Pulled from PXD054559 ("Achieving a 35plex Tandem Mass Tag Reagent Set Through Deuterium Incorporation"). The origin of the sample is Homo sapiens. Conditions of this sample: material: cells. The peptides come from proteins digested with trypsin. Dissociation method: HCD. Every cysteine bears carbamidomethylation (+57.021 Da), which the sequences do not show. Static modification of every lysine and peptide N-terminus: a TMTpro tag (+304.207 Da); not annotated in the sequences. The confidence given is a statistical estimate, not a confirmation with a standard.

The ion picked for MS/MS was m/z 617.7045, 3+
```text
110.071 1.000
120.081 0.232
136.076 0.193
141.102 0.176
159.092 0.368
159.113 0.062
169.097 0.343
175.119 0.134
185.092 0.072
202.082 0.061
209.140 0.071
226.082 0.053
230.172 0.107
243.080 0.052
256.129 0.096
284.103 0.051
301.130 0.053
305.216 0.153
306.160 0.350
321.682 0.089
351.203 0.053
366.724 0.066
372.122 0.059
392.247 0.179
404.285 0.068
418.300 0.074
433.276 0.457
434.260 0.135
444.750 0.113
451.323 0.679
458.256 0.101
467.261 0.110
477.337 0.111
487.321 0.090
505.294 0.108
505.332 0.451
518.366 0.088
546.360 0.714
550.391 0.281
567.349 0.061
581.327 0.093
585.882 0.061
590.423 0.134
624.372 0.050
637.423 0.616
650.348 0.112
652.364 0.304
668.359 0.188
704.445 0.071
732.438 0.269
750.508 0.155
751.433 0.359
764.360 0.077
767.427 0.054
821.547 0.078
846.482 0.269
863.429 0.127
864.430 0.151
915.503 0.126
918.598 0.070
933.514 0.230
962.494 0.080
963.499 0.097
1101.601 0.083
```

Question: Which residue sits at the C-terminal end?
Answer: Lysine (K)

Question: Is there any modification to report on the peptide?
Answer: No, none.

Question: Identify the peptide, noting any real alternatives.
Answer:
* QIWNSPAISVK [almost certain]

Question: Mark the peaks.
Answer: [(159.092, "imm W"), (256.129, "int SPA"), (305.216, "tag ion"), (433.276, "b1"), (451.323, "y1"), (518.366, "a2"), (546.360, "b2"), (550.391, "y2"), (637.423, "y3"), (704.445, "a3"), (732.438, "b3"), (750.508, "y4"), (821.547, "y5"), (846.482, "b4"), (915.503, "b5-H2O"), (918.598, "y6"), (933.514, "b5"), (1101.601, "b7")]
Apparently also in the isolation window: EAFVHVVTLEDMR [z=3] - y1 175.119, y2 306.160, b2 505.294, b3 652.364, b4 751.433, y6 764.360, y7 863.429